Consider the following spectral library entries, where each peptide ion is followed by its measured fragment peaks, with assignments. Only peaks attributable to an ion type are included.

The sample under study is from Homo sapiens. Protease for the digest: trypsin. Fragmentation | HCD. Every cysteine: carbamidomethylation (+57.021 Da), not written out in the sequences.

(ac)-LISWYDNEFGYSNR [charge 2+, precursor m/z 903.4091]
Mz:102.0551; abundance:57; assignment:Imm-E
Mz:120.0807; abundance:202; assignment:Imm-F
Mz:128.1070; abundance:1000; assignment:a1
Mz:136.0757; abundance:270; assignment:Imm-Y
Mz:159.0919; abundance:315; assignment:Imm-W
Mz:175.1195; abundance:189; assignment:y1
Mz:201.1237; abundance:89; assignment:internal IS
Mz:241.1911; abundance:626; assignment:a2
Mz:244.0924; abundance:34; assignment:internal NE
Mz:246.1234; abundance:131; assignment:internal SW-CO
Mz:251.1750; abundance:98; assignment:b2-H2O
Mz:269.1857; abundance:220; assignment:b2
Mz:274.1185; abundance:167; assignment:internal SW
Mz:289.1598; abundance:57; assignment:y2
Mz:338.2079; abundance:238; assignment:b3-H2O
Mz:356.2193; abundance:163; assignment:b3
Mz:376.1936; abundance:142; assignment:y3
Mz:539.2557; abundance:74; assignment:y4
Mz:596.2793; abundance:205; assignment:y5
Mz:743.3478; abundance:293; assignment:y6
Mz:872.3845; abundance:127; assignment:y7
Mz:969.4175; abundance:56; assignment:y8-NH3
Mz:986.4326; abundance:374; assignment:y8
Mz:1084.4281; abundance:71; assignment:y9-NH3
Mz:1101.4581; abundance:293; assignment:y9
Mz:1246.5093; abundance:27; assignment:y10-H2O
Mz:1247.4926; abundance:47; assignment:y10-NH3
Mz:1264.5233; abundance:293; assignment:y10
Mz:1450.5883; abundance:75; assignment:y11
Mz:1519.6102; abundance:29; assignment:y12-H2O
Mz:1537.6296; abundance:256; assignment:y12
How sure: 99%

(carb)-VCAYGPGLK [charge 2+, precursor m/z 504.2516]
Mz:115.0865; abundance:863; assignment:a1
Mz:129.1020; abundance:331; assignment:y1-H2O
Mz:130.0859; abundance:163; assignment:y1-NH3
Mz:133.0426; abundance:511; assignment:Imm-C(cam)
Mz:136.0754; abundance:906; assignment:Imm-Y
Mz:143.0812; abundance:385; assignment:b1
Mz:147.1124; abundance:304; assignment:y1
Mz:155.0810; abundance:96; assignment:internal GP
Mz:193.0967; abundance:384; assignment:internal YG-CO
Mz:204.0800; abundance:131; assignment:internal CA-CO
Mz:212.1024; abundance:236; assignment:internal GPG
Mz:221.0913; abundance:74; assignment:internal YG
Mz:232.0749; abundance:129; assignment:internal CA
Mz:260.1963; abundance:148; assignment:y2
Mz:303.1112; abundance:336; assignment:b2
Mz:374.1481; abundance:131; assignment:b3
Mz:414.2698; abundance:288; assignment:y4
Mz:433.2154; abundance:168; assignment:y8^2+
Mz:471.2917; abundance:679; assignment:y5
Mz:634.3544; abundance:728; assignment:y6
Mz:705.3909; abundance:1000; assignment:y7
Mz:865.4200; abundance:839; assignment:y8
How sure: 99%

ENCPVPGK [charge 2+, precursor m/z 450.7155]
Mz:102.0552; abundance:55; assignment:a1
Mz:129.1020; abundance:201; assignment:y1-H2O
Mz:130.0860; abundance:90; assignment:y1-NH3
Mz:133.0425; abundance:193; assignment:Imm-C(cam)
Mz:147.1123; abundance:223; assignment:y1
Mz:155.0809; abundance:31; assignment:internal PG
Mz:169.1328; abundance:121; assignment:internal PV-CO
Mz:186.1226; abundance:25; assignment:y2-H2O
Mz:197.1279; abundance:61; assignment:internal PV
Mz:204.1335; abundance:153; assignment:y2
Mz:216.0971; abundance:29; assignment:a2
Mz:226.0815; abundance:132; assignment:b2-H2O
Mz:244.0917; abundance:58; assignment:b2
Mz:283.1754; abundance:49; assignment:y3-H2O
Mz:301.1859; abundance:1000; assignment:y3
Mz:329.1708; abundance:71; assignment:y6^2+
Mz:357.1572; abundance:65; assignment:internal CPV
Mz:386.1112; abundance:157; assignment:b3-H2O
Mz:400.2556; abundance:43; assignment:y4
Mz:404.1198; abundance:54; assignment:b3
Mz:497.3061; abundance:186; assignment:y5
How sure: 99%

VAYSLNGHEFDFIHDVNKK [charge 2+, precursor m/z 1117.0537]
Mz:110.0714; abundance:701; assignment:Imm-H
Mz:120.0809; abundance:119; assignment:Imm-F
Mz:129.1022; abundance:374; assignment:y1-H2O
Mz:136.0756; abundance:562; assignment:Imm-Y
Mz:171.1125; abundance:210; assignment:b2
Mz:243.1456; abundance:162; assignment:internal NK
Mz:251.1029; abundance:144; assignment:internal YS
Mz:253.0907; abundance:101; assignment:internal HD
Mz:275.2076; abundance:190; assignment:y2
Mz:372.2247; abundance:74; assignment:y3-NH3
Mz:389.2510; abundance:418; assignment:y3
Mz:403.1988; abundance:159; assignment:b4-H2O
Mz:421.2079; abundance:138; assignment:b4
Mz:488.3207; abundance:564; assignment:y4
Mz:603.3461; abundance:409; assignment:y5
Mz:740.4029; abundance:740; assignment:y6
Mz:814.4170; abundance:218; assignment:a8
Mz:825.3933; abundance:126; assignment:b8-NH3
Mz:842.4090; abundance:277; assignment:b8
Mz:850.4084; abundance:135; assignment:y14^2+
Mz:853.4905; abundance:165; assignment:y7
Mz:873.4065; abundance:224; assignment:b15^2+
Mz:906.9555; abundance:153; assignment:y15^2+
Mz:950.4734; abundance:289; assignment:y16^2+
Mz:971.4580; abundance:419; assignment:b9
Mz:979.9550; abundance:175; assignment:b17^2+
Mz:1000.5526; abundance:389; assignment:y8
Mz:1023.4974; abundance:76; assignment:y17-NH3^2+
Mz:1032.0051; abundance:170; assignment:y17^2+
Mz:1035.4906; abundance:173; assignment:b18-NH3^2+
Mz:1043.9991; abundance:369; assignment:b18^2+
Mz:1067.5197; abundance:166; assignment:y18^2+
Mz:1108.0570; abundance:452; assignment:precursor-H2O^2+
Mz:1108.5458; abundance:1000; assignment:precursor-NH3^2+
Mz:1233.5492; abundance:375; assignment:b11
Mz:1262.6476; abundance:335; assignment:y10
Mz:1380.6224; abundance:236; assignment:b12
Mz:1391.6840; abundance:282; assignment:y11
Mz:1493.7076; abundance:352; assignment:b13
Mz:1528.7435; abundance:144; assignment:y12
Mz:1585.7814; abundance:297; assignment:y13
Mz:1630.7628; abundance:145; assignment:b14
Mz:1699.8027; abundance:274; assignment:y14
Mz:1745.7863; abundance:341; assignment:b15
Mz:1844.8679; abundance:143; assignment:b16
How sure: 99%

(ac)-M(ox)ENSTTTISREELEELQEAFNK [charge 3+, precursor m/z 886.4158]
Mz:120.0805; abundance:98; assignment:Imm-F
Mz:129.1020; abundance:178; assignment:y1-H2O
Mz:130.0860; abundance:75; assignment:y1-NH3
Mz:147.1125; abundance:190; assignment:y1
Mz:162.0581; abundance:100; assignment:a1
Mz:190.0528; abundance:1000; assignment:b1
Mz:216.0972; abundance:55; assignment:internal EN-CO
Mz:242.1495; abundance:97; assignment:internal LQ
Mz:243.1319; abundance:79; assignment:internal EL
Mz:244.0920; abundance:107; assignment:internal EN
Mz:255.0967; abundance:58; assignment:b2-CH4SO
Mz:261.1553; abundance:162; assignment:y2
Mz:319.0947; abundance:64; assignment:b2
Mz:408.2229; abundance:161; assignment:y3
Mz:433.1374; abundance:87; assignment:b3
Mz:479.2607; abundance:148; assignment:y4
Mz:520.1706; abundance:110; assignment:b4
Mz:603.2026; abundance:59; assignment:b5-H2O
Mz:608.3031; abundance:140; assignment:y5
Mz:736.3611; abundance:128; assignment:y6
Mz:849.4418; abundance:121; assignment:y7
Mz:861.4185; abundance:167; assignment:y14^2+
Mz:865.0749; abundance:74; assignment:precursor-CH4SO^3+
Mz:917.9616; abundance:83; assignment:y15^2+
Mz:918.4639; abundance:107; assignment:y15^2+ isotope
Mz:968.4821; abundance:144; assignment:y16^2+
Mz:978.4853; abundance:131; assignment:y8
Mz:1010.4921; abundance:123; assignment:y17-NH3^2+
Mz:1019.0100; abundance:164; assignment:y17^2+
Mz:1069.5303; abundance:187; assignment:y18^2+
Mz:1107.5300; abundance:119; assignment:y9
Mz:1113.0486; abundance:190; assignment:y19^2+
Mz:1170.0695; abundance:136; assignment:y20^2+
Mz:1220.6166; abundance:61; assignment:y10
Mz:1225.5963; abundance:67; assignment:y21-H2O^2+
Mz:1226.0854; abundance:150; assignment:y21-NH3^2+
Mz:1234.5962; abundance:299; assignment:y21^2+
How sure: 99%